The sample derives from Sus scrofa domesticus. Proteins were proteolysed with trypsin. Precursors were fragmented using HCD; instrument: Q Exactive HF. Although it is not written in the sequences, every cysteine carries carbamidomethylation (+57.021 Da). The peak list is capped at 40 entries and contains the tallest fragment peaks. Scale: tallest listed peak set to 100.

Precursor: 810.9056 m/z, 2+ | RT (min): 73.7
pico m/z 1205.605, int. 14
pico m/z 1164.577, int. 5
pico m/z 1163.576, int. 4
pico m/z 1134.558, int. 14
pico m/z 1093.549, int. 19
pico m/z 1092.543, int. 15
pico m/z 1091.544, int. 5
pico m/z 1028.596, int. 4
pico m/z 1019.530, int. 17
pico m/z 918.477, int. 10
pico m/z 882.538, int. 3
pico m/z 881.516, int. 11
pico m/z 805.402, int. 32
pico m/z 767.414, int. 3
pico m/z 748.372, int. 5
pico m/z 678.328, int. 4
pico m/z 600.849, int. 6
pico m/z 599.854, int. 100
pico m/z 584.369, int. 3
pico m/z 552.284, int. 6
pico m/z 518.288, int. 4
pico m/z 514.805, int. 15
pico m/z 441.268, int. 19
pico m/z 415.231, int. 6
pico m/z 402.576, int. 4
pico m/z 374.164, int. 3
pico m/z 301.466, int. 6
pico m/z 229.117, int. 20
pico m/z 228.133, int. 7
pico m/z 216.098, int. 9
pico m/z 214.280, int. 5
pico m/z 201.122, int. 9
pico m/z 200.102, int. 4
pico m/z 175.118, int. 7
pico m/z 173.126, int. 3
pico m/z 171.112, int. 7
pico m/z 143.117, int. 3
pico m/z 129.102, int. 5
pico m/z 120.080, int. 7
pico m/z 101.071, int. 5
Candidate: ISSQADTIGTETLER - confident
Molecular formula: C66H113N19O28; Bond coverage: 9 of 14; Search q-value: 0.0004; Order taken from the database: I1-S2, S3-Q4, T10-E11, T12-E14
Peaks accounted for: y7 (805.402), y9 (1019.530), y10 (1134.558), y11 (1205.605), y8 (918.477), b2 (201.122), y1 (175.118), Imm-Q (101.071), y6 (748.372), y4 (518.288), a2 (173.126), int SSQA (374.164)